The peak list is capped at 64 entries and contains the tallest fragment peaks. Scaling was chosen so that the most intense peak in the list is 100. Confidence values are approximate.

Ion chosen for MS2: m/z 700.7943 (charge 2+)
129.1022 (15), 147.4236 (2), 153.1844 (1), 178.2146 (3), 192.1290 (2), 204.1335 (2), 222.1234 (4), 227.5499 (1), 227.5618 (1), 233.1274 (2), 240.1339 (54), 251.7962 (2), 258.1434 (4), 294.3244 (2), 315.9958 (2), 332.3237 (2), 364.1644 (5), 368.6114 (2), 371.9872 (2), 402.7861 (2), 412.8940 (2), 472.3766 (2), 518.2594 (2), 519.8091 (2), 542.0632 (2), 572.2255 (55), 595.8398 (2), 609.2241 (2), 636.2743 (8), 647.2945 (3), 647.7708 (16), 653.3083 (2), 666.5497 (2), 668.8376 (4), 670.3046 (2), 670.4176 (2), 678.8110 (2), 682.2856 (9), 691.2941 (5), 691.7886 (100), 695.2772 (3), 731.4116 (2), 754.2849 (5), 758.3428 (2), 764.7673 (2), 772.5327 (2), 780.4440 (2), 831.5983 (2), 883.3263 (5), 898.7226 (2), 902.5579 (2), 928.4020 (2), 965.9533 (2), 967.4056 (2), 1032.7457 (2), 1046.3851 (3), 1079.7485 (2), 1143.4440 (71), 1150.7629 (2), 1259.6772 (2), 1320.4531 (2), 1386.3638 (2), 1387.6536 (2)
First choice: EKPYEC[Carbamidomethyl]TEC[Carbamidomethyl]GK
Confidence: 99%
Modified residues: carbamidomethylation on C6 and carbamidomethylation on C9
Molecular formula: C57H89N15O22S2
Monoisotopic mass: 1399.5748 Da
Mass error: -0.5 ppm
Ion assignments:
129.1022 15 y1-H2O+
147.4236 2 unknown
153.1844 1 unknown
178.2146 3 unknown
192.1290 2 unknown
204.1335 2 y2+
222.1234 4 unknown
227.5499 1 unknown
227.5618 1 unknown
233.1274 2 unknown
240.1339 54 b2-H2O+
251.7962 2 unknown
258.1434 4 b2+
294.3244 2 unknown
315.9958 2 unknown
332.3237 2 unknown
364.1644 5 y3+
368.6114 2 unknown
371.9872 2 unknown
402.7861 2 unknown
412.8940 2 unknown
472.3766 2 unknown
518.2594 2 b4+
519.8091 2 unknown
542.0632 2 unknown
572.2255 55 y9++
595.8398 2 unknown
609.2241 2 unknown
636.2743 8 y10++
647.2945 3 b5+
647.7708 16 unknown
653.3083 2 unknown
666.5497 2 unknown
668.8376 4 unknown
670.3046 2 unknown
670.4176 2 unknown
678.8110 2 unknown
682.2856 9 unknown
691.2941 5 unknown
691.7886 100 precursor-H2O++
695.2772 3 unknown
731.4116 2 unknown
754.2849 5 y6+
758.3428 2 unknown
764.7673 2 unknown
772.5327 2 unknown
780.4440 2 unknown
831.5983 2 unknown
883.3263 5 y7+
898.7226 2 unknown
902.5579 2 unknown
928.4020 2 unknown
965.9533 2 unknown
967.4056 2 unknown
1032.7457 2 unknown
1046.3851 3 y8+
1079.7485 2 unknown
1143.4440 71 y9+
1150.7629 2 unknown
1259.6772 2 unknown
1320.4531 2 unknown
1386.3638 2 unknown
1387.6536 2 unknown

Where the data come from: Conditions of this sample: run type: standard. Peptide fragmentation: HCD. Material: synthetic peptides.